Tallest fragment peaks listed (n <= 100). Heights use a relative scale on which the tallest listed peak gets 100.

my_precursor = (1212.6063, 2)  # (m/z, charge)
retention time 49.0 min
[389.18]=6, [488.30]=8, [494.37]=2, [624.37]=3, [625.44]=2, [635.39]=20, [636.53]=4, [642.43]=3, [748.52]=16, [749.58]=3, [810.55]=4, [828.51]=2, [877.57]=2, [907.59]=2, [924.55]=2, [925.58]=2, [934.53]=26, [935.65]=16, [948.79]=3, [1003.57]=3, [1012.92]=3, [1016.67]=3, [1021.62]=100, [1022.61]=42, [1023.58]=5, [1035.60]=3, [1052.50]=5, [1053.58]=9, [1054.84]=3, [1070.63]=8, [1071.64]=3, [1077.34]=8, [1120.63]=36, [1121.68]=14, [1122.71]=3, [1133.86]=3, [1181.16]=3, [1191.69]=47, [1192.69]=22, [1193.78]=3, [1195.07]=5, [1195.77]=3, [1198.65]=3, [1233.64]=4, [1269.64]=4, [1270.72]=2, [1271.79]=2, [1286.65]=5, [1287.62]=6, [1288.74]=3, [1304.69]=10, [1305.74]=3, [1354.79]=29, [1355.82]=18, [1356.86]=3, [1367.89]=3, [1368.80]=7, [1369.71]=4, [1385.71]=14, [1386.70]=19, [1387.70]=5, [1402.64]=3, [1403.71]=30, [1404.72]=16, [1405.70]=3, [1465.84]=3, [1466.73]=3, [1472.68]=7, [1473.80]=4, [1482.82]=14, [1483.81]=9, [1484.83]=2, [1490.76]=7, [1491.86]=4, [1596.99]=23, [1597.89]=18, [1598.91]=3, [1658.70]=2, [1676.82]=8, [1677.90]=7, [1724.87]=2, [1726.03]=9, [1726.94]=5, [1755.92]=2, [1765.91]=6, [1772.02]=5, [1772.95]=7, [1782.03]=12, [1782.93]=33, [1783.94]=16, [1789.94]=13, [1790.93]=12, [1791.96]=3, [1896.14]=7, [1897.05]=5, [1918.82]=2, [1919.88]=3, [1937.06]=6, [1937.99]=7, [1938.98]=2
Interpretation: GTIQELGQ[Deamidated]NQYAVSGEIFVVDR
Posterior probability: 50%
Other contenders: GTIQELGQNQ[Deamidated]YAVSGEIFVVDR [25%]; GTIQELGQN[Deamidated]QYAVSGEIFVVDR [15%]
Measured neutral mass: 2423.198 Da
Labelled peaks under the best match:
1021.62,y9
1191.69,y11
1022.61,y9 isotope
1120.63,y10
1782.93,y16
1403.71,b13
1354.79,y12
934.53,y8
1596.99,y14
1192.69,y11 isotope
635.39,y5
1386.70,b13-17
1597.89,y14 isotope
1355.82,y12 isotope
1783.94,y16 isotope
1404.72,b13 isotope
935.65,y8 isotope
748.52,y6
1121.68,y10 isotope
1385.71,b13-18
1482.82,y13
1789.94,b17
1790.93,b17 isotope
1304.69,b12
1483.81,y13 isotope
1053.58,b10-17
1726.03,y15
488.30,y4
1077.34,y19^2+
1070.63,b10
1676.82,b16
1677.90,b16 isotope
1772.95,b17-17
1896.14,y17
1490.76,b14
1937.99,b18 isotope
1472.68,b14-18
389.18,y3
1765.91,y16-17
1287.62,b12-17
1937.06,b18
1897.05,y17 isotope
1387.70,b13-17 isotope
1052.50,b10-18
1772.02,b17-18
1286.65,b12-18
1726.94,y15 isotope
1491.86,b14 isotope
1233.64,b11
810.55,b8-18
636.53,y5 isotope
749.58,y6 isotope
642.43,b6
1919.88,b18-17
1305.74,b12 isotope
1465.84,y13-17
1071.64,b10 isotope
1003.57,y9-18
1288.74,b12-17 isotope
624.37,b6-18
1466.73,y13-17 isotope
925.58,b9-17
924.55,b9-18
828.51,b8
877.57,y7

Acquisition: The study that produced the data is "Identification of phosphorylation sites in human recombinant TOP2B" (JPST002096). Derived from Homo sapiens. Experimental condition: strain: HEK293 (protein source); material: recombinant deubiquitinated TOP2B protein, gel band; treatment: none (ERK storage buffer); method: nano C18 LC-MS/MS, LTQ-Orbitrap Velos Pro, CID top-10. Protein cleavage by trypsin. Peptides were fragmented with CID. Fragment masses are of low resolution, good to about 0.5 m/z.